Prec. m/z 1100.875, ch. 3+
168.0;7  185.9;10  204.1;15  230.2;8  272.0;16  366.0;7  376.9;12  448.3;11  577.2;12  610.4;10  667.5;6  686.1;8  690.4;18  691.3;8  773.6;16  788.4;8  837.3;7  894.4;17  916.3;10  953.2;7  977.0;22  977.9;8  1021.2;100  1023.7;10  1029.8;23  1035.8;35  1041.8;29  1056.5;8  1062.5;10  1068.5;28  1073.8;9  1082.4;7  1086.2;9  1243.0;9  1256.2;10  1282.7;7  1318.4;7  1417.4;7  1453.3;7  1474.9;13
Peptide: unassigned
Precursor neutral mass: 3299.603 Da

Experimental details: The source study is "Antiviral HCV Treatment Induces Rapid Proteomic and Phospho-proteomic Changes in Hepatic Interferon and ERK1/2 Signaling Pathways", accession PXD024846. Taxonomy: Homo sapiens. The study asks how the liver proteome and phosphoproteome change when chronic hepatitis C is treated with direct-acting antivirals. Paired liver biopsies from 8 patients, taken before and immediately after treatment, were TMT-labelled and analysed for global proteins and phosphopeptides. The sample: material: liver biopsy; clinical group: chronic hepatitis C virus infection; treatment: before and after direct-acting antiviral therapy mixed in TMT plex. Instrument: Orbitrap Fusion. Fragment tolerance: 0.5 m/z.